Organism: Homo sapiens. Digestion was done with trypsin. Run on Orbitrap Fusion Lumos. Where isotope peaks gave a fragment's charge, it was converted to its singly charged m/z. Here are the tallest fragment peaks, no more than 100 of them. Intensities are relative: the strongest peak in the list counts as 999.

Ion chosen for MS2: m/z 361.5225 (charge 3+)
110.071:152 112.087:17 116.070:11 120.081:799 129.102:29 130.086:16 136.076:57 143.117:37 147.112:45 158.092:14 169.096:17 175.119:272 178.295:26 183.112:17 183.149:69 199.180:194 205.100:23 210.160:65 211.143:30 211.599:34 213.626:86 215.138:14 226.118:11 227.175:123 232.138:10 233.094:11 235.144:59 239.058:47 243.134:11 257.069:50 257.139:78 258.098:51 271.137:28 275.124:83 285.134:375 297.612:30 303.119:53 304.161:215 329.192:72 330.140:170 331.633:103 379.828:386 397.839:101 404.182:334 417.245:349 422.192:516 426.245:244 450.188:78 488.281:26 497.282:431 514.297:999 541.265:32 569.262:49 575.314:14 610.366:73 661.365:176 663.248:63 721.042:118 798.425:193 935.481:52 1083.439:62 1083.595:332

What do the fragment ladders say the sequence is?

The precursor ion at m/z 361.5225 carries charge 3+, so its neutral mass is 1081.546 Da.

Series: y; read from: C-terminus; start: water plus a proton (19.018):
y1 175.119: +156.101 = R
y2 304.161: +129.042 = E
y3 417.245: +113.084 = L/I
y4 514.297: +97.052 = P
y5 661.365: +147.068 = F
y6 798.425: +137.060 = H
y7 935.481: +137.056 = H
Gap from the last y ion to MH+: 147.07 = F

We read the b series from the N-terminus, starting from a proton (1.007):
b2 285.134: +284.127 = a mass that would fit F + H
b3 422.192: +137.058 = H
b4 569.262: +147.070 = F

The peptide assignment is FHHFPIER, for which the calculated mass is 1081.546 Da. Note that the steps do not separate L from I.

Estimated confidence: near certain
Peak annotations:
| m/z | ion |
|---|---|
| 110.07 | Imm-H |
| 112.09 | Imm-R-NH3 |
| 120.08 | Imm-F |
| 158.09 | y_1-NH3 |
| 175.12 | y_1 |
| 183.15 | internal PI-CO |
| 211.14 | internal PI |
| 211.60 | b_3^2 |
| 215.14 | internal IE-CO |
| 243.13 | internal IE |
| 257.14 | a_2 |
| 275.12 | internal HH |
| 285.13 | b_2 |
| 304.16 | y_2 |
| 404.18 | b_3-H2O |
| 417.25 | y_3 |
| 422.19 | b_3 |
| 514.30 | y_4 |
| 541.27 | a_4 |
| 569.26 | b_4 |
| 661.37 | y_5 |
| 798.43 | y_6 |
| 935.48 | y_7 |